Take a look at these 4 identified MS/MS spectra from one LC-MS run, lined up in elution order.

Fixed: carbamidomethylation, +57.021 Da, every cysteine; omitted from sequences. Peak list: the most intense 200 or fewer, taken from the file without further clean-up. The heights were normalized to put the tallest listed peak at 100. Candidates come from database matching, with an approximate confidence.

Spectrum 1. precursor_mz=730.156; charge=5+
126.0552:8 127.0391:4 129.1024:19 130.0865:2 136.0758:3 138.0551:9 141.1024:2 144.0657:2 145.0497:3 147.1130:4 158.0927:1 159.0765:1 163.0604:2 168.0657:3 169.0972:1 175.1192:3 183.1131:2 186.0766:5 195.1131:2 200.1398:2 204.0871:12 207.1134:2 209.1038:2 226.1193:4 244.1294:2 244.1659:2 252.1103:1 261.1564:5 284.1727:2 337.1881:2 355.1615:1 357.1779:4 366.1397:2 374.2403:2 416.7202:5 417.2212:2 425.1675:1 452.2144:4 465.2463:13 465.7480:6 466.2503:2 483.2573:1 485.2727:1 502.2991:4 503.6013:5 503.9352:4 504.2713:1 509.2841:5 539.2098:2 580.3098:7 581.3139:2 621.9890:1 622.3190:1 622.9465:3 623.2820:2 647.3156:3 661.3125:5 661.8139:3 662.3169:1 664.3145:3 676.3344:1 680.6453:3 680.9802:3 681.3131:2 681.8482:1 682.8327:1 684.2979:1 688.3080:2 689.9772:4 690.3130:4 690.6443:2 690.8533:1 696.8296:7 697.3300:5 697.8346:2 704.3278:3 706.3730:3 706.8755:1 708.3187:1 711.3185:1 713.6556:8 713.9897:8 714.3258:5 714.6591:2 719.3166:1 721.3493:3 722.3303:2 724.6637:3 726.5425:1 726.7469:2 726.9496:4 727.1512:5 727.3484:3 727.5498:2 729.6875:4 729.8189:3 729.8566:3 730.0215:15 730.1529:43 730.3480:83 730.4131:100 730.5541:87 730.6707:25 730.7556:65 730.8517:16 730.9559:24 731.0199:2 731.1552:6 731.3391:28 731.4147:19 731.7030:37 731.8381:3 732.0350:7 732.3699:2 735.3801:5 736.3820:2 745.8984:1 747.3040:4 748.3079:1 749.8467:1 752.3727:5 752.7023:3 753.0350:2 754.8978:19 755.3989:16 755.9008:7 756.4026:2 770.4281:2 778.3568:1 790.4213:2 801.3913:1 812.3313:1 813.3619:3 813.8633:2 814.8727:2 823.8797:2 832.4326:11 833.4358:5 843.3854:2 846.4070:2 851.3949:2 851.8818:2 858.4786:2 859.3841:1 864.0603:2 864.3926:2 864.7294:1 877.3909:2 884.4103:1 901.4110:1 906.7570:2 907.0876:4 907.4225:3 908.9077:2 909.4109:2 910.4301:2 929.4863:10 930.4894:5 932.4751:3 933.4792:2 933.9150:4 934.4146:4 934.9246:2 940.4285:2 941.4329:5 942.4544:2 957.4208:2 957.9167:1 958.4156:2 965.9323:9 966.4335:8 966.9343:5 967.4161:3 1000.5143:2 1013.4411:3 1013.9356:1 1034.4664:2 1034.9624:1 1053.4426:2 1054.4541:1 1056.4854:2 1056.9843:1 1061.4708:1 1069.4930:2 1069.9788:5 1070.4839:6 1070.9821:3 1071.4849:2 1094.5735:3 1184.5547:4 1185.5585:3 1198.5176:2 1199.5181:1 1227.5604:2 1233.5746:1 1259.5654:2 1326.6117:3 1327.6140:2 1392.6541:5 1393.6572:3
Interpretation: KGEEEGVGGVGANHAPPDDNHAPPAADKPPPEPQHK
Reliability: 0.99
Share of listed intensity explained: 56% | Bond coverage: 19 of 35
Labelled peaks:
129.1024	y1-18
130.0865	y1-17
147.1130	y1
169.0972	b2-17
195.1131	internal-PP
209.1038	internal-HA
226.1193	internal-PQ
244.1294	internal-DK
252.1103	internal-NH
284.1727	y2
337.1881	internal-APPA
355.1615	internal-EPQ
416.7202	y7(2+)
417.2212	y7(2+) iso1
425.1675	internal-PPDD
452.2144	internal-PEPQ
465.2463	y8(2+)
465.7480	y8(2+) iso1
466.2503	y8(2+) iso2
483.2573	internal-PAADK
503.6013	y14(3+)
503.9352	y14(3+) iso1
504.2713	y14(3+) iso2
509.2841	y4
539.2098	internal-PPDDN
580.3098	internal-PPAADK
581.3139	internal-PPAADK iso1
661.3125	b14(2+)
661.8139	b14(2+) iso1
662.3169	b14(2+) iso2
689.9772	b21(3+)
690.3130	b21(3+) iso1
690.6443	b21(3+) iso2
696.8296	b15(2+)
697.3300	b15(2+) iso1
697.8346	b15(2+) iso2
706.3730	y13(2+)
706.8755	y13(2+) iso1
713.6556	b22(3+)
713.9897	b22(3+) iso1
714.3258	b22(3+) iso2
714.6591	b22(3+) iso3
726.7469	precursor-17(5+)
726.9496	precursor-17(5+) iso1
727.1512	precursor-17(5+) iso2
727.3484	precursor-17(5+) iso3
730.1529	precursor(5+)
730.3480	precursor(5+) iso1
730.5541	precursor(5+) iso2
730.7556	precursor(5+) iso3
735.3801	y6
736.3820	y6 iso1
745.8984	y14-18(2+)
752.3727	y21(3+)
752.7023	y21(3+) iso1
753.0350	y21(3+) iso2
754.8978	y14(2+)
755.3989	y14(2+) iso1
755.9008	y14(2+) iso2
756.4026	y14(2+) iso3
778.3568	b24(3+)
790.4213	y15(2+)
832.4326	y7
833.4358	y7 iso1
843.3854	b9
851.3949	b18(2+)
864.0603	b27(3+)
864.3926	b27(3+) iso1
864.7294	b27(3+) iso2
906.7570	b28(3+)
907.0876	b28(3+) iso1
907.4225	b28(3+) iso2
908.9077	b19(2+)
909.4109	b19(2+) iso1
929.4863	y8
930.4894	y8 iso1
942.4544	b10
957.4208	b20-17(2+)
957.9167	b20-17(2+) iso1
958.4156	b20-17(2+) iso2
965.9323	b20(2+)
966.4335	b20(2+) iso1
966.9343	b20(2+) iso2
1034.4664	b21(2+)
1034.9624	b21(2+) iso1
1061.4708	b22-17(2+)
1069.9788	b22(2+)
1070.4839	b22(2+) iso1
1070.9821	b22(2+) iso2
1071.4849	b22(2+) iso3
1184.5547	b13
1185.5585	b13 iso1
1392.6541	b15
1393.6572	b15 iso1

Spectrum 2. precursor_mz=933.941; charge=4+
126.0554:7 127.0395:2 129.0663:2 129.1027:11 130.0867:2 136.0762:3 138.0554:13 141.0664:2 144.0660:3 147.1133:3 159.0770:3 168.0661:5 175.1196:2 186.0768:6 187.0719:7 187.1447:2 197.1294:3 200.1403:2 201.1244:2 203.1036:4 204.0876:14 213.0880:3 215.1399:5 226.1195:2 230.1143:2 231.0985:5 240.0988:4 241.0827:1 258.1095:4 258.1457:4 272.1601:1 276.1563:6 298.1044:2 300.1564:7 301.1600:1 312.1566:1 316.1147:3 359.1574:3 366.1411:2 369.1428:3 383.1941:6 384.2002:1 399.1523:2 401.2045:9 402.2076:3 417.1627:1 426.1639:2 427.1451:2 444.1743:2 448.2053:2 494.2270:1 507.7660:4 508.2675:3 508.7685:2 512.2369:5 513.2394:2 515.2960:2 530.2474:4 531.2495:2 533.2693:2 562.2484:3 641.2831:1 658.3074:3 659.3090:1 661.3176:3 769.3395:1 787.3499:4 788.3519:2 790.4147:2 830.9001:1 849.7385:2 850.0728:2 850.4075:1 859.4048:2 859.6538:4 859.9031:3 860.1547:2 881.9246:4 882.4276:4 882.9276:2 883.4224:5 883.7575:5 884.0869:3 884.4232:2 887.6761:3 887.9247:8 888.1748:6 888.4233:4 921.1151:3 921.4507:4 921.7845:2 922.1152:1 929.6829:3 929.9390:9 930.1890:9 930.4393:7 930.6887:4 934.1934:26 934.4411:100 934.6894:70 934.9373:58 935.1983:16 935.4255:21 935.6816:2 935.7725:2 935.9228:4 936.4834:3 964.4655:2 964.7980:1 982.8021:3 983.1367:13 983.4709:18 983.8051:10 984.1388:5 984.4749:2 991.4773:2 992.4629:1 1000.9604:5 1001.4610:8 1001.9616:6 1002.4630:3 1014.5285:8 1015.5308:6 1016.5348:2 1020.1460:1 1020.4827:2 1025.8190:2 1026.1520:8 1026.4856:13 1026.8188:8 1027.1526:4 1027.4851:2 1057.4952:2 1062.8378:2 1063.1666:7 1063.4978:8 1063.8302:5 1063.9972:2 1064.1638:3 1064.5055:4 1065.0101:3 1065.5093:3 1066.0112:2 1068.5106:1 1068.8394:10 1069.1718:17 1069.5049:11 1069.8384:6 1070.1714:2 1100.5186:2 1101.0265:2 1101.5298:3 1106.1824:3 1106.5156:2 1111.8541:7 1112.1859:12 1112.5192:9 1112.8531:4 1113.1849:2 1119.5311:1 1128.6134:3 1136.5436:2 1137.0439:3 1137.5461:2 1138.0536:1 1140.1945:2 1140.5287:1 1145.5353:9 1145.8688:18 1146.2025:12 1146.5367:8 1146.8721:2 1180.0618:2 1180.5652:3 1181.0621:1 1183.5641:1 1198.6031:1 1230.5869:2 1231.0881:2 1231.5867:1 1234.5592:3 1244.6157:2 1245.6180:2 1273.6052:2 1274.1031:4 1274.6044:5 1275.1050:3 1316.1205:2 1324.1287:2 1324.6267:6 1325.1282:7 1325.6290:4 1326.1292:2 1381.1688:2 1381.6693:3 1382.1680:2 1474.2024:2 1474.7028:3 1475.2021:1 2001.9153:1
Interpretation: ADITEQEGEITSTSAAKPEDVSNDTEPQKVNGDEK
Reliability: 0.99
Share of listed intensity explained: 21% | Bond coverage: 17 of 34 | Protein: RCC1-like domain-containing protein (A0A8R2ARB8) | Organism: Bombyx mori
Labelled peaks:
129.1027	y1-18
130.0867	y1-17
147.1133	y1
159.0770	a2
187.0719	b2
230.1143	internal-SAA
258.1457	y2-18
272.1601	a3
276.1563	y2
298.1044	internal-EGE-18
300.1564	b3
301.1600	b3 iso1
316.1147	internal-EGE
359.1574	internal-TEQ
383.1941	b4-18
384.2002	b4-18 iso1
401.2045	b4
402.2076	b4 iso1
444.1743	internal-EQEG
448.2053	y4
507.7660	y9(2+)
508.2675	y9(2+) iso1
508.7685	y9(2+) iso2
512.2369	b5-18
513.2394	b5-18 iso1
530.2474	b5
531.2495	b5 iso1
562.2484	y5
641.2831	b6-17
658.3074	b6
659.3090	b6 iso1
661.3176	y6
769.3395	b7-18
787.3499	b7
788.3519	b7 iso1
929.6829	precursor-17(4+)
929.9390	precursor-17(4+) iso1
930.1890	precursor-17(4+) iso2
930.4393	precursor-17(4+) iso3
982.8021	y28(3+)
1000.9604	y18(2+)
1001.4610	y18(2+) iso1
1001.9616	y18(2+) iso2
1002.4630	y18(2+) iso3
1014.5285	y9
1015.5308	y9 iso1
1016.5348	y9 iso2
1025.8190	y29(3+)
1068.5106	y30(3+)
1100.5186	y20(2+)
1101.0265	y20(2+) iso1
1101.5298	y20(2+) iso2
1244.6157	y11
1245.6180	y11 iso1
1273.6052	y24(2+)
1274.1031	y24(2+) iso1
1274.6044	y24(2+) iso2
1275.1050	y24(2+) iso3
1324.1287	y25(2+)

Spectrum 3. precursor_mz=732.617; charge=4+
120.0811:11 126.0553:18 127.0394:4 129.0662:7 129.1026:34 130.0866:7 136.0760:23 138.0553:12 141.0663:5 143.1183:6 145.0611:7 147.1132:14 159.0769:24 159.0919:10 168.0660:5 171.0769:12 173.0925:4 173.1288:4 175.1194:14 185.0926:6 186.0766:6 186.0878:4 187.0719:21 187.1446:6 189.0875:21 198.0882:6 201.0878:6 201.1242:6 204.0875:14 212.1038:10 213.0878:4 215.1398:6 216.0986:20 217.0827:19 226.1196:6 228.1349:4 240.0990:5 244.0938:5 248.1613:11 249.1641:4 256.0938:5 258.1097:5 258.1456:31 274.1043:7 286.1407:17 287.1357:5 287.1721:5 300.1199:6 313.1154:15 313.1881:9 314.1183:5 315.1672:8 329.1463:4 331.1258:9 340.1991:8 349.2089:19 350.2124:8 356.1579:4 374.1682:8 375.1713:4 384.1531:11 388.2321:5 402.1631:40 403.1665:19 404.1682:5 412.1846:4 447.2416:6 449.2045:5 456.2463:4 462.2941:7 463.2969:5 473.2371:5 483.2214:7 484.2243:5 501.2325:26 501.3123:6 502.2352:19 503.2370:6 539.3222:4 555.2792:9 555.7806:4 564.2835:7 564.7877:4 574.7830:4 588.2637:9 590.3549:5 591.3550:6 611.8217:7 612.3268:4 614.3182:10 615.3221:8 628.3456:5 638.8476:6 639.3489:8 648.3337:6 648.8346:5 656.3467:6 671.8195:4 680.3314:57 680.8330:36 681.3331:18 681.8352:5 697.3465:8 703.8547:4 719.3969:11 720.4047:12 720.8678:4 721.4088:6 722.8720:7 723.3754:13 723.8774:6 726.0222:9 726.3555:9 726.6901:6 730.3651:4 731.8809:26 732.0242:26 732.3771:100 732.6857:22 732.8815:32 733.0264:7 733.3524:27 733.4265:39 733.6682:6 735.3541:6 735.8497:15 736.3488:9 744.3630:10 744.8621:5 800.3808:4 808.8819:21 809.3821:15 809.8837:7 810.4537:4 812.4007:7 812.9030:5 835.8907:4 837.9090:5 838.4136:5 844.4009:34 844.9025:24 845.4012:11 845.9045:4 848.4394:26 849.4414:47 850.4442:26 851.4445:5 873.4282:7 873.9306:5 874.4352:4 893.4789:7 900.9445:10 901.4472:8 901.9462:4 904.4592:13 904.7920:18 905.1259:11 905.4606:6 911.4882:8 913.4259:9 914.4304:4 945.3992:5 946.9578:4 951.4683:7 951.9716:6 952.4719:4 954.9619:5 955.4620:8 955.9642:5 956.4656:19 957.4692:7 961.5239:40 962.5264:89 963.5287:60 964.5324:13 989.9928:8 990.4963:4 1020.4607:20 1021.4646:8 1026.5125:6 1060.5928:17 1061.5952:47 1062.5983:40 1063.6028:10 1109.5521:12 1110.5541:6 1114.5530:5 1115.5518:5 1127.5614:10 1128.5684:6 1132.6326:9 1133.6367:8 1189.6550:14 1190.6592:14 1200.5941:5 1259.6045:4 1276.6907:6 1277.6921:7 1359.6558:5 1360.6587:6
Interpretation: SEPSKPTADITIAEQPNKPCM(ox)DLGGVR
Reliability: 0.90
Share of listed intensity explained: 28% | Bond coverage: 13 of 26
Labelled peaks:
175.1194	y1
189.0875	a2
217.0827	b2
228.1349	internal-LGG
286.1407	a3
313.1881	internal-PSK
329.1463	internal-AEQ
340.1991	internal-PNK
388.2321	y4
501.3123	y5
555.2792	b11-18(2+)
555.7806	b11-18(2+) iso1
564.2835	b11(2+)
564.7877	b11(2+) iso1
574.7830	y10(2+)
611.8217	b12-18(2+)
612.3268	b12-18(2+) iso1
648.3337	y12-64(2+)
648.8346	y12-64(2+) iso1
656.3467	b13(2+)
671.8195	y12-17(2+)
680.3314	y12(2+)
680.8330	y12(2+) iso1
681.3331	y12(2+) iso2
681.8352	y12(2+) iso3
720.8678	b14(2+)
735.3541	y13-18(2+)
735.8497	y13-17(2+)
736.3488	y13-17(2+) iso1
744.3630	y13(2+)
744.8621	y13(2+) iso1
808.8819	y14(2+)
809.3821	y14(2+) iso1
809.8837	y14(2+) iso2
812.4007	y15-64(2+)
812.9030	y15-64(2+) iso1
835.8907	y15-17(2+)
844.4009	y15(2+)
844.9025	y15(2+) iso1
845.4012	y15(2+) iso2
845.9045	y15(2+) iso3
900.9445	y16(2+)
901.4472	y16(2+) iso1
901.9462	y16(2+) iso2
904.4592	y25(3+)
904.7920	y25(3+) iso1
905.1259	y25(3+) iso2
905.4606	y25(3+) iso3
913.4259	b9
914.4304	b9 iso1
951.4683	y17(2+)
951.9716	y17(2+) iso1
952.4719	y17(2+) iso2
956.4656	y9-64
957.4692	y9-64 iso1
1020.4607	y9
1021.4646	y9 iso1
1026.5125	b10
1109.5521	b11-18
1110.5541	b11-18 iso1
1127.5614	b11
1128.5684	b11 iso1
1359.6558	y12
1360.6587	y12 iso1
Apparently also in the isolation window: DASGAVIEEQITTK, charge 2, m/z 731.38; its peaks: y1 147.1132, b2 187.0719, y2 248.1613, b3 274.1043, b4 331.1258, y3 349.2089, b5 402.1631, y4 462.2941, b6 501.2325, y5 590.3549, b7 614.3182, y6 719.3969, y7 848.4394, y8 961.5239, y9 1060.5928

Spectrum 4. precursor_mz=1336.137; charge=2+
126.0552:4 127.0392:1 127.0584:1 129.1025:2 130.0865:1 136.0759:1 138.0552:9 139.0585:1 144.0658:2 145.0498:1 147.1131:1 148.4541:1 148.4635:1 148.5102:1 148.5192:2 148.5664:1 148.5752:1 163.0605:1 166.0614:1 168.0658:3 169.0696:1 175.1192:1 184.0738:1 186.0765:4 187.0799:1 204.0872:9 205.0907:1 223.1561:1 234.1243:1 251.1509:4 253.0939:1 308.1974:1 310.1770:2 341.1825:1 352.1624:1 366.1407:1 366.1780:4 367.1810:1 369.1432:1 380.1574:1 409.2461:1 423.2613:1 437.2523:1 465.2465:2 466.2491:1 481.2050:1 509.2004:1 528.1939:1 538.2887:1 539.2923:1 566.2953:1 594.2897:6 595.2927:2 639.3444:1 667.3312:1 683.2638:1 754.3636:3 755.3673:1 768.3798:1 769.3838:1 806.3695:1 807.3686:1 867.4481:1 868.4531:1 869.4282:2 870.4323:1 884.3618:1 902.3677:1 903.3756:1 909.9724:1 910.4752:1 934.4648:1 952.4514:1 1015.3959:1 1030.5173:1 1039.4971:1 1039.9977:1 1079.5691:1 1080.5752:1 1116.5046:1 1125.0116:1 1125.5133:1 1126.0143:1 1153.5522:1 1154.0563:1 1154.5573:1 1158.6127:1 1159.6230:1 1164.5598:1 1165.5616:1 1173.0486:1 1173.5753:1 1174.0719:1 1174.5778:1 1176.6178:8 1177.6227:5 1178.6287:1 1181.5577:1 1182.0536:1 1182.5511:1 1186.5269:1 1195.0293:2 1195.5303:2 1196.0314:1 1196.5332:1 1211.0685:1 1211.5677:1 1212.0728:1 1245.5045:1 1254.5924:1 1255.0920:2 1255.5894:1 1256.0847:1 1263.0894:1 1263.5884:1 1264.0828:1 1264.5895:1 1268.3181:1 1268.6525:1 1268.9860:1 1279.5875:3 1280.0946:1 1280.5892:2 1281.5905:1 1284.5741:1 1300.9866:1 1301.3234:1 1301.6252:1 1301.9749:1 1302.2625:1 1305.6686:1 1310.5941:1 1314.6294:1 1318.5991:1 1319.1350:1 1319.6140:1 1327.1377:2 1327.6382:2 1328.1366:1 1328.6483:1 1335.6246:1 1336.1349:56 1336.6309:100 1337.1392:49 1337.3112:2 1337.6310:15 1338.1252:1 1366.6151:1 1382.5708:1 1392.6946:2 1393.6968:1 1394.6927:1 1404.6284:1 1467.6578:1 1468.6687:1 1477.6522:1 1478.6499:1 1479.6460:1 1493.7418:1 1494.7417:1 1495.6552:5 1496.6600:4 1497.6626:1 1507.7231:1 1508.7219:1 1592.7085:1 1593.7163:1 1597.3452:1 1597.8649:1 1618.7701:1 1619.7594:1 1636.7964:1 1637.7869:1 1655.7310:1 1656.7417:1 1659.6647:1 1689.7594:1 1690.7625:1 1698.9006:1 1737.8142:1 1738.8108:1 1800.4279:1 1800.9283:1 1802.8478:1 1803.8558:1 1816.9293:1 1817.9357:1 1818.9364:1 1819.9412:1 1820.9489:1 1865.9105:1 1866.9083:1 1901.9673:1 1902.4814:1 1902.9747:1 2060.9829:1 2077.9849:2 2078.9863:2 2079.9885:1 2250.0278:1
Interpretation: IHDVEPDKTEDSEPPLTTEDIYK
Reliability: 0.99
Share of listed intensity explained: 78% | Bond coverage: 19 of 22 | Protein: Fatty acid synthase (A0A8R2R2F9) | Organism: Bombyx mori
Labelled peaks:
129.1025	y1-18
130.0865	y1-17
136.0759	immonium Y
147.1131	y1
223.1561	a2
251.1509	b2
253.0939	internal-HD
308.1974	internal-PPL
310.1770	y2
341.1825	internal-PDK
352.1624	internal-HDV
366.1780	b3
367.1810	b3 iso1
409.2461	internal-PPLT
423.2613	y3
437.2523	a4
465.2465	b4
466.2491	b4 iso1
481.2050	internal-HDVE
538.2887	y4
539.2923	y4 iso1
566.2953	a5
594.2897	b5
595.2927	b5 iso1
667.3312	y5
754.3636	y13(2+)
768.3798	y6
769.3838	y6 iso1
806.3695	b7
807.3686	b7 iso1
869.4282	y7
870.4323	y7 iso1
934.4648	b8
952.4514	b17(2+)
1039.4971	y18(2+)
1039.9977	y18(2+) iso1
1079.5691	y9
1080.5752	y9 iso1
1116.5046	b20-17(2+)
1125.0116	b20(2+)
1125.5133	b20(2+) iso1
1126.0143	b20(2+) iso2
1153.5522	y20(2+)
1154.0563	y20(2+) iso1
1154.5573	y20(2+) iso2
1158.6127	y10-18
1159.6230	y10-18 iso1
1164.5598	b10
1165.5616	b10 iso1
1173.0486	b21-17(2+)
1176.6178	y10
1177.6227	y10 iso1
1178.6287	y10 iso2
1181.5577	b21(2+)
1182.0536	b21(2+) iso1
1182.5511	b21(2+) iso2
1211.0685	y21(2+)
1211.5677	y21(2+) iso1
1212.0728	y21(2+) iso2
1263.0894	b22(2+)
1263.5884	b22(2+) iso1
1264.0828	b22(2+) iso2
1264.5895	b22(2+) iso3
1279.5875	b11
1280.5892	b11 iso1
1281.5905	b11 iso2
1305.6686	y11
1327.1377	precursor-18(2+)
1327.6382	precursor-18(2+) iso1
1328.1366	precursor-18(2+) iso2
1328.6483	precursor-18(2+) iso3
1336.1349	precursor(2+)
1336.6309	precursor(2+) iso1
1337.1392	precursor(2+) iso2
1337.6310	precursor(2+) iso3
1366.6151	b12
1392.6946	y12
1393.6968	y12 iso1
1394.6927	y12 iso2
1467.6578	a13
1468.6687	a13 iso1
1477.6522	b13-18
1478.6499	b13-18 iso1
1479.6460	b13-18 iso2
1495.6552	b13
1496.6600	b13 iso1
1497.6626	b13 iso2
1507.7231	y13
1508.7219	y13 iso1
1592.7085	b14
1593.7163	b14 iso1
1689.7594	b15
1690.7625	b15 iso1
1737.8142	y15
1738.8108	y15 iso1
1802.8478	b16
1803.8558	b16 iso1
1865.9105	y16
1866.9083	y16 iso1
2077.9849	y18
2078.9863	y18 iso1
2079.9885	y18 iso2

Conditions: The sample is from Bombyx mori. enzyme=trypsin. Mass spectrometer: Q Exactive HF. Fragmentation method: HCD.